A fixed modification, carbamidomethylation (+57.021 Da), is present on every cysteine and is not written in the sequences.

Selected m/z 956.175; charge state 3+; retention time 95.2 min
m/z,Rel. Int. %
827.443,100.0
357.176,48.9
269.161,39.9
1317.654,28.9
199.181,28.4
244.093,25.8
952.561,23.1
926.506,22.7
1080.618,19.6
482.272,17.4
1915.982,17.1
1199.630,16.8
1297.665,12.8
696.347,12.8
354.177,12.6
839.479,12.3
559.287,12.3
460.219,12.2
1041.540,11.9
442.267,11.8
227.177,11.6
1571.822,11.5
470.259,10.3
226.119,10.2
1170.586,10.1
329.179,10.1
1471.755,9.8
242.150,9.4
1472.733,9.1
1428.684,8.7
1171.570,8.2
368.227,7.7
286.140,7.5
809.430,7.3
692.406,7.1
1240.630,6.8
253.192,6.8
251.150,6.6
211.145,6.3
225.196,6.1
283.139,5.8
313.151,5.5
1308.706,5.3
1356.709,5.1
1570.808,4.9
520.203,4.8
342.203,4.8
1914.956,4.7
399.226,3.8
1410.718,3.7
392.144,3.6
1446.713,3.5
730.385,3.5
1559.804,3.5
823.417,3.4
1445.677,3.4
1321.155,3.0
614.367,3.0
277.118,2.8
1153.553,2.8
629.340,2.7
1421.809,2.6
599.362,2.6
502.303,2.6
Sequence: IIDGAPQGAKPLFIQFEDVPTNFVHL
Confidence: 99%
Modifications: none | Elemental formula: C135H204N32O37 | Observed mass: 2865.503 Da | Stretches of unproven order: P6-A9, P11-F13, N22-F23, H25-L26
Explained peaks: y7 827.443 | internal-IDGA 357.176 | y2 269.161 | y11 1317.654 | a2 199.181 | internal-DGA 244.093 | y8 926.506 | internal-PQGAK 482.272 | y16 1915.982 | internal-PTNFVH 696.347 | internal-GAPQ 354.177 | internal-PTNFV 559.287 | internal-PTNF 460.219 | y9 1041.540 | a5 442.267 | b2 227.177 | b5 470.259 | internal-PQ 226.119 | y10 1170.586 | internal-IQ 242.150 | y12-NH3 1428.684 | y3 368.227 | internal-IDG 286.140 | y7-H2O 809.430 | y2-H2O 251.150 | internal-PL 211.145 | internal-PQG 283.139 | internal-PTN 313.151 | b13 1308.706 | internal-QFED 520.203 | b3 342.203 | b4 399.226 | internal-FED 392.144 | y6 730.385 | b9 823.417 | y12 1445.677 | internal-FE 277.118 | y10-NH3 1153.553 | y5 629.340 | b14 1421.809 | internal-LFIQ 502.303

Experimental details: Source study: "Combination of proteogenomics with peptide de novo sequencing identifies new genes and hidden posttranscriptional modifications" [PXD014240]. The biological source of the sample is Sordaria macrospora. Experimental condition: strain: R19027 (wild type); genotype: wild type; genome: PRJNA391581; material: mycelium; time: 7 days; medium: BMM liquid medium; method: trypsin digestion, pH 8. The digest was prepared with trypsin.